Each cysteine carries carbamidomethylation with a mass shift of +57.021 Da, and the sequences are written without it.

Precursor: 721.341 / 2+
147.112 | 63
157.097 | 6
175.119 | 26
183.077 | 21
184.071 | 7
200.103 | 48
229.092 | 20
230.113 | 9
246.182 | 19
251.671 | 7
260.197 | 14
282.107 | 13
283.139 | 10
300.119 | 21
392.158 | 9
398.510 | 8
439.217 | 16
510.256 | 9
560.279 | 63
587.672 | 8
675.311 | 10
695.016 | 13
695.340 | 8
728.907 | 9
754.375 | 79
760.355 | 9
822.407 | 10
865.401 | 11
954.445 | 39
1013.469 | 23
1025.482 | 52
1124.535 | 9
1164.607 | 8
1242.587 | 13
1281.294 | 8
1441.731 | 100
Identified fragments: y(1) (147.112); b(2)-NH3 (183.077); b(2) (200.103); b(3)-H2O (283.139); y(3) (439.217); y(4) (510.256); y(6) (754.375); y(7)-NH3 (865.401); y(8) (1013.469); y(10) (1242.587)
Call: AQTQMQPFAYEK (0.99)
Modifications: none; Calculated monoisotopic mass: 1440.6708 Da; Share of listed intensity explained: 37%; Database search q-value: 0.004; Protein match: NUC153 domain-containing protein (nol-10, Q19974); Protein positions: 411-422; Species: Caenorhabditis elegans; Measured neutral mass: 1440.667 Da; Stretches of unproven order: A1-Q2, T3-Q4, M5-Q6, P7-F8, Y10-E11

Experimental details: The sample originates from Caenorhabditis elegans. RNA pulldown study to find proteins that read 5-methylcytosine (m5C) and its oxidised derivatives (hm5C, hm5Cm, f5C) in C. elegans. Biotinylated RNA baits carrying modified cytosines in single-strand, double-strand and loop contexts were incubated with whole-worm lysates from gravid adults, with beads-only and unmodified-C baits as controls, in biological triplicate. The sample: material: whole worm lysate, RNA bait pulldown; time: gravid adult; medium: NGM plates with E. coli HB101. The digest was prepared with trypsin. Run on Q Exactive. Charge deconvolution was applied to those fragments whose charge was readable.